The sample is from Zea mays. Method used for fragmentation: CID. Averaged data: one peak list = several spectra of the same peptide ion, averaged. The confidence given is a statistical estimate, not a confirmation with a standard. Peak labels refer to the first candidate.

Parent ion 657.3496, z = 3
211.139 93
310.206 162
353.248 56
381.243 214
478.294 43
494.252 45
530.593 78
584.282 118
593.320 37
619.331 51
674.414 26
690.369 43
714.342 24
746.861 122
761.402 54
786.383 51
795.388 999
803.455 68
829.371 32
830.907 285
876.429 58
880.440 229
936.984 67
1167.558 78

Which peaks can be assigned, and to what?
211.139: b2
310.206: b3
353.248: a4
381.243: b4
478.294: b5
584.282: y12^2+
619.331: y6
674.414: b7
690.369: y7
746.861: y15^2+
761.402: y8
786.383: y16-18^2+
795.388: y16^2+
803.455: b8
830.907: y17^2+
876.429: y9
880.440: y18^2+
936.984: y19^2+
1167.558: y12

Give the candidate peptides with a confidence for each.
PLVAPPVEPGHDAATGVQSK
Conf.: 0.99
Alternative assignments: n/a

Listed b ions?
b2, b3, b4, b5, b7 and b8.

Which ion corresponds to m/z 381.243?
m/z 381.243 is assigned as b4, that is, the first 4 residues (PLVA), charge 1+.

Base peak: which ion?
It is y16^2+ at m/z 795.388: the last 16 residues (PPVEPGHDAATGVQSK), charge 2+.